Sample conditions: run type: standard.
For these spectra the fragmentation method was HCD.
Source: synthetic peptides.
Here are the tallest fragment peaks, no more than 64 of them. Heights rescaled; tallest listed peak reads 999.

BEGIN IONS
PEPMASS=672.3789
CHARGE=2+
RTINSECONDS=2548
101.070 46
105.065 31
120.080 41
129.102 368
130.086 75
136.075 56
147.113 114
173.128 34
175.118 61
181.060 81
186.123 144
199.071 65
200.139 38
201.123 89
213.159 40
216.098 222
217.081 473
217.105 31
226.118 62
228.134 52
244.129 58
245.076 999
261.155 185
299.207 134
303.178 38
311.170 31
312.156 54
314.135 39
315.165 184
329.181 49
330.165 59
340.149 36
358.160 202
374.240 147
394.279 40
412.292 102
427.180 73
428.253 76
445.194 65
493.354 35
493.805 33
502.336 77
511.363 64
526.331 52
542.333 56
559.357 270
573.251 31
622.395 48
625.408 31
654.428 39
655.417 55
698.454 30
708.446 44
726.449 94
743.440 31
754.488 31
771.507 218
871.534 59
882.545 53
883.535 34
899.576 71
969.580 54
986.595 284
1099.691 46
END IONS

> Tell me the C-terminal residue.
Lysine [K].

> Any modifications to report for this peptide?
None.

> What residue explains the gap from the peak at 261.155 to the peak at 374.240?
The peaks are 113.085 apart, matching leucine or isoleucine (L/I) with residue mass 113.084.

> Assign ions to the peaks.
101.070: immonium Q | 129.102: y(1)-H2O | 130.086: y(1)-NH3 | 147.113: y(1) | 173.128: int. IS-CO | 186.123: int. GK | 200.139: int. QV-CO | 201.123: int. IS | 213.159: int. VL | 216.098: int. SQ | 217.081: a(2) | 228.134: int. QV | 244.129: y(2)-NH3 | 245.076: b(2) | 261.155: y(2) | 299.207: int. LGK | 311.170: int. ISQ-H2O | 315.165: int. SQV | 329.181: int. ISQ | 330.165: a(3) | 340.149: b(3)-H2O | 358.160: b(3) | 374.240: y(3) | 412.292: int. LGKL | 427.180: b(4)-H2O | 428.253: int. ISQV | 445.194: b(4) | 493.805: y(9)^2 | 502.336: y(4) | 542.333: y(5)-NH3 | 559.357: y(5) | 573.251: b(5) | 655.417: y(6)-NH3 | 754.488: y(7)-NH3 | 771.507: y(7) | 882.545: y(8)-NH3 | 899.576: y(8) | 969.580: y(9)-NH3 | 986.595: y(9) | 1099.691: y(10)

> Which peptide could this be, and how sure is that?
DEISQVLGKLNK
How sure: 99%

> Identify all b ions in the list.
b2, b3, b4 and b5.

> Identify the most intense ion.
The ion at m/z 245.076 is b(2), corresponding to the first 2 residues (DE), charge 1+.

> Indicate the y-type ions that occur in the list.
y1, y2, y3, y4, y5, y7, y8, y9 and y10.

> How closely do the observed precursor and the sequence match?
Taking 672.3801 as the calculated m/z, the error equals -1.8 ppm.